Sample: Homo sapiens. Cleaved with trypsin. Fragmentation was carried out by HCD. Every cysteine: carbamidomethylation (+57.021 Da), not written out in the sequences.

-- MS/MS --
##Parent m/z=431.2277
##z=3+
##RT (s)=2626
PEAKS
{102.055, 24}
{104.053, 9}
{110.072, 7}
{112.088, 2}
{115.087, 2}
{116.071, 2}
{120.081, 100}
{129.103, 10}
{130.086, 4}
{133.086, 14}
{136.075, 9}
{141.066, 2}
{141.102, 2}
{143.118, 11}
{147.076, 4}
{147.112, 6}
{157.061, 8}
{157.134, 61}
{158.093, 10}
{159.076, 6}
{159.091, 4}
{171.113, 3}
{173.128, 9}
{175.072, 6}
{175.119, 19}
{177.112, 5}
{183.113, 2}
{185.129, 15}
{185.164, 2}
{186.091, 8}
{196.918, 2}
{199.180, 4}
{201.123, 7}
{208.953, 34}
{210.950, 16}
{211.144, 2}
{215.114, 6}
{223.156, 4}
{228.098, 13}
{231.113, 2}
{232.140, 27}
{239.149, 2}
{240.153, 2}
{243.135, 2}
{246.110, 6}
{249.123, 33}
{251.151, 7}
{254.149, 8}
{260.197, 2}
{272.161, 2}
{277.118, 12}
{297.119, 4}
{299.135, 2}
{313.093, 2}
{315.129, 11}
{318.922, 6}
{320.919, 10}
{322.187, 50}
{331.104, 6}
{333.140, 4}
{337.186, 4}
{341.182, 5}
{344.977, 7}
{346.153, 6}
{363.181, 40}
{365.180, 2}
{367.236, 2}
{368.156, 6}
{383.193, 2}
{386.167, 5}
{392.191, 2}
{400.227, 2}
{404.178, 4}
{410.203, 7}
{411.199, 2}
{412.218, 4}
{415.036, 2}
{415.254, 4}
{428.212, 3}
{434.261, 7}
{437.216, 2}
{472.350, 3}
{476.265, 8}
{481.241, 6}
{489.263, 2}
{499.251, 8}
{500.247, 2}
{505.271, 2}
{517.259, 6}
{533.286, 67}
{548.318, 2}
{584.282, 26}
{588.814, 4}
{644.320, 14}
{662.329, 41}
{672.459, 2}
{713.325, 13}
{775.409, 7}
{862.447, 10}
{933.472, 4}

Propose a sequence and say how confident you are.
AISSASIEGLMGR
Probability: 0.99

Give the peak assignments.
Imm-E at 102.055, Imm-M at 104.053, Imm-R-NH3 at 112.088, a2 at 157.134, y1-NH3 at 158.093, y1 at 175.119, b2 at 185.129, y2-NH3 at 215.114, int(SSA-H2O) at 228.098, y2 at 232.140, int(SSA) at 246.110, b3-H2O at 254.149, b3 at 272.161, int(SSAS) at 333.140, b4-H2O at 341.182, y3-NH3 at 346.153, y3 at 363.181, b5-H2O at 412.218, y4 at 476.265, a6 at 489.263, b6-H2O at 499.251, b6 at 517.259, y5 at 533.286, y6-H2O at 644.320, y6 at 662.329, y7 at 775.409, y8 at 862.447

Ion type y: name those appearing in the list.
y1, y2, y3, y4, y5, y6, y7 and y8.

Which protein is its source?
Nuclear receptor corepressor 2 (NCOR2, Q9Y618), residues 1321 to 1333.